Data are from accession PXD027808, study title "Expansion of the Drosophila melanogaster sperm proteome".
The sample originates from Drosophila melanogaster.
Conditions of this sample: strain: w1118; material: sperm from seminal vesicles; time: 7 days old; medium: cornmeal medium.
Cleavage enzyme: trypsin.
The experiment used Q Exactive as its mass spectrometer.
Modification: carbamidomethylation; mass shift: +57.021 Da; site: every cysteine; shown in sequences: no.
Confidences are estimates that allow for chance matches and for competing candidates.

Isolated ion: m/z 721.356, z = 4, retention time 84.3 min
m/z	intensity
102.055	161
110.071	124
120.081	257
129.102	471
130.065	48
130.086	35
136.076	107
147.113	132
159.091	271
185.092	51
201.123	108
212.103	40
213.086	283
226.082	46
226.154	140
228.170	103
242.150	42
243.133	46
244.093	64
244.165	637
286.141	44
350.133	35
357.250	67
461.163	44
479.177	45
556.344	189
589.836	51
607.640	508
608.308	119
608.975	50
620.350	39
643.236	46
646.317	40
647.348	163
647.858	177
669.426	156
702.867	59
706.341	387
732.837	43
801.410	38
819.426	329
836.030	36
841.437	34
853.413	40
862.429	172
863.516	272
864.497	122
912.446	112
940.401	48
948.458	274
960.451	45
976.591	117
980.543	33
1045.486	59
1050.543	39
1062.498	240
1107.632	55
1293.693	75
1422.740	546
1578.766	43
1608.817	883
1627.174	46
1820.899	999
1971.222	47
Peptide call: VKESFDIENPDWEDAMLGHIAQLPK - 99%
PTMs: none
Chemical formula: C129H196N32O41S
Matched intensity: 86%
Backbone bonds with an ion: 18 of 24
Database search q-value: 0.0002
Precursor neutral mass: 2881.395 Da
Fragment ions: 147.11: y1, 244.17: y2, 357.25: y3, 556.34: y5, 669.43: y6, 863.52: y8, 976.59: y9, 1107.63: y10, 589.84: y11(2+), 1293.69: y12, 647.35: y12(2+), 1422.74: y13, 1608.82: y14, 862.43: y15(2+), 1820.90: y16, 607.64: y16(3+), 228.17: b2, 706.34: b6, 819.43: b7, 948.46: b8, 1062.50: b9, 129.10: y1-H2O, 130.09: y1-NH3, 226.15: y2-H2O, 702.87: y13-H2O(2+), 853.41: y15-H2O(2+), 801.41: b7-H2O, 1045.49: b9-NH3, 185.09: int. PD-CO, 212.10: int. NP, 213.09: int. PD, 226.08: int. EN-H2O, 242.15: int. QL, 243.13: int. IE, 244.09: int. EN, 350.13: int. SFD, 479.18: int. ESFD, 643.24: int. PDWED, 102.06: Imm-E, 110.07: Imm-H, 120.08: Imm-F, 159.09: Imm-W